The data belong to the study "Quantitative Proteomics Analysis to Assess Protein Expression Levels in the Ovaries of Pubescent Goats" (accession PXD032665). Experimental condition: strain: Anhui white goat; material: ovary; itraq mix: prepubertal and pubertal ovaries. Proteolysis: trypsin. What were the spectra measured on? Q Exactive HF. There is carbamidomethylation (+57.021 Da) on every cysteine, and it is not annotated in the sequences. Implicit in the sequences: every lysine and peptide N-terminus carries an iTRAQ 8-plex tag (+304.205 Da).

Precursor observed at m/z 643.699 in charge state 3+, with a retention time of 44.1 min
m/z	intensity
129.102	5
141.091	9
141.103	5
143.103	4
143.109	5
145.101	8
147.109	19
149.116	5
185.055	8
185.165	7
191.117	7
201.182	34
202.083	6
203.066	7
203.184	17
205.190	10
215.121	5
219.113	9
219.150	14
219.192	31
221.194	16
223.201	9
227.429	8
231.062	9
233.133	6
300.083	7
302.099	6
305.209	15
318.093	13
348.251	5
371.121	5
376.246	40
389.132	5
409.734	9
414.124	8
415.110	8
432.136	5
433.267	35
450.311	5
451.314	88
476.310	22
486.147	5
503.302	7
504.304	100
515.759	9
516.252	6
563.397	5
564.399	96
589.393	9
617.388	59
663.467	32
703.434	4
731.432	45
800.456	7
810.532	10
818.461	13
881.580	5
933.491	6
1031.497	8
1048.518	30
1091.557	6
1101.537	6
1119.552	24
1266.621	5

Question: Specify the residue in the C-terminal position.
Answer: Lysine [K].

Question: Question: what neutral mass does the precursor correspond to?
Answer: 1928.075 Da; that is (m/z − 1.00728) times 3.

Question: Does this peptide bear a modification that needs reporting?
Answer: Yes. The peptide carries the following: deamidation on N7.

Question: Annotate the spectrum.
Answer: 451.314 -> y1 +K; 564.399 -> y2 +L; 663.467 -> y3 +V; 810.532 -> y4 +F; 881.580 -> y5 +A; 376.246 -> b1 +A; 433.267 -> b2 +G; 504.304 -> b3 +A; 617.388 -> b4 +L; 731.432 -> b5 +N; 818.461 -> b6 +S; 933.491 -> b7 +N[+0.9840]; 1048.518 -> b8 +D; 1119.552 -> b9 +A; 1266.621 -> b10 +F; 800.456 -> b6-H2O; 1031.497 -> b8-NH3; 1101.537 -> b9-H2O; 348.251 -> a1; 476.310 -> a3; 589.393 -> a4; 703.434 -> a5; 1091.557 -> a9; 185.055 -> internal SN[+0.9840]-H2O; 191.117 -> internal AF-CO; 202.083 -> internal NS; 203.066 -> internal SN[+0.9840]; 219.113 -> internal AF; 231.062 -> internal N[+0.9840]D; 300.083 -> internal SN[+0.9840]D-H2O; 302.099 -> internal N[+0.9840]DA; 318.093 -> internal SN[+0.9840]D; 432.136 -> internal NSN[+0.9840]D; 305.209 -> tag ion

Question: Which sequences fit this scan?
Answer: AGALNSN[+0.9840]DAFVLK (confidence 0.98)

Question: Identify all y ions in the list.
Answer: y1, y2, y3, y4 and y5.

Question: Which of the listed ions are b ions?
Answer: b1, b2, b3, b4, b5, b6, b7, b8, b9 and b10.

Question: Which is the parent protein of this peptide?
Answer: Gelsolin (GSN, Q3SX14, Bos taurus), residues 534 to 546 (shared; other genes: 5).

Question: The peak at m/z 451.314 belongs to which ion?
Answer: The ion y1 gives the peak at m/z 451.314; it corresponds to the last residue (K), charge 1+.